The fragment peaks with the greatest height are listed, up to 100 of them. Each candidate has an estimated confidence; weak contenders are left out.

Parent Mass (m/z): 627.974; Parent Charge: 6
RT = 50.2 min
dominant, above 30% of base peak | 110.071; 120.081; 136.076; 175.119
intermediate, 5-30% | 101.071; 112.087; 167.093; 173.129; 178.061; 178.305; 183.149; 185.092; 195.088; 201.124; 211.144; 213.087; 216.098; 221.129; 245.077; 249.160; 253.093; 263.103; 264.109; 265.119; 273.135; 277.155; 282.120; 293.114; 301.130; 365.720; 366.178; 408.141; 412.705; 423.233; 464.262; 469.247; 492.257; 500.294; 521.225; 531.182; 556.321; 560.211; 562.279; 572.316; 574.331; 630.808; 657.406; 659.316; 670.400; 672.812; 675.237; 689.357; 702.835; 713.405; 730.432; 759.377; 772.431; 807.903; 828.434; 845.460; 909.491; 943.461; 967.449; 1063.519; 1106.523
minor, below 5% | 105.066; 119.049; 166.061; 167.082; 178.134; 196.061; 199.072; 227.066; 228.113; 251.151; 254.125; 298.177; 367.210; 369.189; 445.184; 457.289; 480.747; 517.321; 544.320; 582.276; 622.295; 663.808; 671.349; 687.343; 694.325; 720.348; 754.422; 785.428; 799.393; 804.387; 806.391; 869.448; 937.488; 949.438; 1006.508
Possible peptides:
1) IYEDIHDSRLQSLSQTFDPLSGHYDDGGVSVRR - 90%
Modifications: none
Molecular formula: C162H248N48O56
Calculated mass: 3761.8034 Da
Matched intensity: 77%
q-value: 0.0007
Protein's organism: Scylla paramamosain
Interpreted peaks: 101.071 (imm(Q)); 110.071 (imm(H)); 112.087 (imm(R-NH3)); 120.081 (imm(F)); 136.076 (imm(Y)); 167.093 (GH-CO internal); 173.129 (SL-CO internal); 175.119 (y1+); 183.149 (PL-CO internal); 185.092 (DP-CO internal); 195.088 (GH internal); 201.124 (SL internal); 211.144 (PL internal); 213.087 (DP internal); 216.098 (QS internal); 227.066 (ED-H2O internal); 245.077 (ED internal); 249.160 (a2+); 251.151 (IH internal); 253.093 (HD internal); 263.103 (FD internal); 264.109 (SGH-H2O internal); 265.119 (YE-CO internal); 273.135 (HY-CO internal); 277.155 (b2+); 282.120 (SGH internal); 293.114 (YE internal); 298.177 (PLS internal); 301.130 (HY internal); 365.720 (y7++); 366.178 (DIH internal); 408.141 (YED internal); 423.233 (y8++); 445.184 (SGHY internal); 480.747 (y9++); 492.257 (PLSGH internal); 500.294 (y4-NH3+); 517.321 (y4+); 521.225 (b4+); 531.182 (HYDD internal); 562.279 (y10++); 622.295 (y11-NH3++); 630.808 (y11++); 659.316 (y12++); 694.325 (y13-NH3++); 702.835 (y13++); 713.405 (y7-NH3+); 720.348 (b12-H2O++); 730.432 (y7+); 759.377 (y14++); 799.393 (y15-NH3++); 807.903 (y15++); 828.434 (y8-NH3+); 845.460 (y8+); 943.461 (y9-NH3+); 1106.523 (y10-NH3+)

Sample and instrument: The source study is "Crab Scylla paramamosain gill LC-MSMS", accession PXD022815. The sample was obtained from Scylla paramamosain. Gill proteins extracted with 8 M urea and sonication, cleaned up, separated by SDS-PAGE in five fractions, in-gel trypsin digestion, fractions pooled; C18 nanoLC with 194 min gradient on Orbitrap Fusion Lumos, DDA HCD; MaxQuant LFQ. Enzyme: trypsin. Tandem mass spectra were obtained on Orbitrap Fusion Lumos by means of HCD fragmentation.